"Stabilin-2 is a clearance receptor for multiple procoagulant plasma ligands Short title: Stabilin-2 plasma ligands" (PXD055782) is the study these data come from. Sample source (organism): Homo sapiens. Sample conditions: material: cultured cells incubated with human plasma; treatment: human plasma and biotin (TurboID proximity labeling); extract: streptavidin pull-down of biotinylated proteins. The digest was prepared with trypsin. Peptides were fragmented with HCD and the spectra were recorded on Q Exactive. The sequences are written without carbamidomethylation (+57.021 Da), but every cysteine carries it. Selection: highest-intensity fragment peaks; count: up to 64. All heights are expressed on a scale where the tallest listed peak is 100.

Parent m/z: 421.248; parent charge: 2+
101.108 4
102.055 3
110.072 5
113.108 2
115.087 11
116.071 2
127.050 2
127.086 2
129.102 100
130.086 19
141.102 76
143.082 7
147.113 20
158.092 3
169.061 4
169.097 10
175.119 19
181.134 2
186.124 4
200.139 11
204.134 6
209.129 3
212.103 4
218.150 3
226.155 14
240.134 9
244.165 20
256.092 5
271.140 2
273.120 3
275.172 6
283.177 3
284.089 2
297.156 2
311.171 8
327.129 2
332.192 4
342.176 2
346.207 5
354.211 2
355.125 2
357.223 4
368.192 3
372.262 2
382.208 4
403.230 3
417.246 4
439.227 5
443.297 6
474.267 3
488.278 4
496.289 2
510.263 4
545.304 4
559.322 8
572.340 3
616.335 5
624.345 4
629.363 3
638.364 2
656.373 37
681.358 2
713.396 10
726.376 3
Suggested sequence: KPQVNQK, probability 0.70; alternatively RELPAAGK, probability 0.10; alternatively KPQLNNK, probability 0.05; alternatively another sequence or form, probability 0.15
Another sequence also explains some of the peaks.
Explained peaks, taking the likeliest candidate:
a1: 101.108
y1-H2O: 129.102
y1-NH3: 130.086
y1: 147.113
b2-NH3: 209.129
b2: 226.155
y2: 275.172
b3: 354.211
y4: 488.278
y5: 616.335
y6: 713.396